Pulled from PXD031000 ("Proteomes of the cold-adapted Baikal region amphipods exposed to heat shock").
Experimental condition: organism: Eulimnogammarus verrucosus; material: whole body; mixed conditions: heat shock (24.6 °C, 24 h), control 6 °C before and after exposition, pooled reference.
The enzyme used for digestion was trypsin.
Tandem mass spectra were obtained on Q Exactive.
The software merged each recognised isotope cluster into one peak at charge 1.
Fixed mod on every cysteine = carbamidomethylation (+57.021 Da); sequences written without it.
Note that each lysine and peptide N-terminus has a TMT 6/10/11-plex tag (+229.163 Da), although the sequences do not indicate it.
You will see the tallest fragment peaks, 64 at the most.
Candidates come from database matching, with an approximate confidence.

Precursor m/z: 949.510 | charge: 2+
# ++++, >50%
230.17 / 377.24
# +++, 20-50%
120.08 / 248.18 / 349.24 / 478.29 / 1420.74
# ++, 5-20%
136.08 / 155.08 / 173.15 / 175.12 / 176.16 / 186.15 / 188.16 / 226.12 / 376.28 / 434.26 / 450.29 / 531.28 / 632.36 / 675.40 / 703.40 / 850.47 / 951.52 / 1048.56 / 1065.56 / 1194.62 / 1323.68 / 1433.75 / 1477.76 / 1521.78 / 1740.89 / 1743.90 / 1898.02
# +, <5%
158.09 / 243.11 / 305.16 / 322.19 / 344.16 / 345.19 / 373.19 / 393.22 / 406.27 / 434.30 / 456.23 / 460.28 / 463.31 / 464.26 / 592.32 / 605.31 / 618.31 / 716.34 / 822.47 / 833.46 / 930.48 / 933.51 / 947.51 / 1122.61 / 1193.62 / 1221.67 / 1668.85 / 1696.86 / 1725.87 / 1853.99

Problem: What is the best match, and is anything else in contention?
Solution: FTPGAFTNQIQAAFR (99%)

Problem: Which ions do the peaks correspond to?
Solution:
120.08	Imm-F
155.08	int PG
158.09	y1-NH3
175.12	y1
226.12	int PGA
230.17	whole tag
243.11	int NQ
305.16	y2-NH3
322.19	y2
344.16	int TNQ
349.24	a1
373.19	int PGAF
377.24	b1
393.22	y3
450.29	a2
460.28	b2-H2O
464.26	y4
478.29	b2
592.32	y5
632.36	b4
675.40	a5
703.40	b5
822.47	a6
833.46	y7
850.47	b6
930.48	y8-NH3
933.51	b7-H2O
947.51	y8
951.52	b7
1048.56	y9
1065.56	b8
1193.62	b9
1323.68	y12
1420.74	y13
1521.78	y14
1898.02	prec

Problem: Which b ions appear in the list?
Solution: b1, b2, b4, b5, b6, b7, b8 and b9.

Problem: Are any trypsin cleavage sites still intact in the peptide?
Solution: Zero missed sites.

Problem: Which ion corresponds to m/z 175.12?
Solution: It is y1 at m/z 175.12: the last residue (R), charge 1+.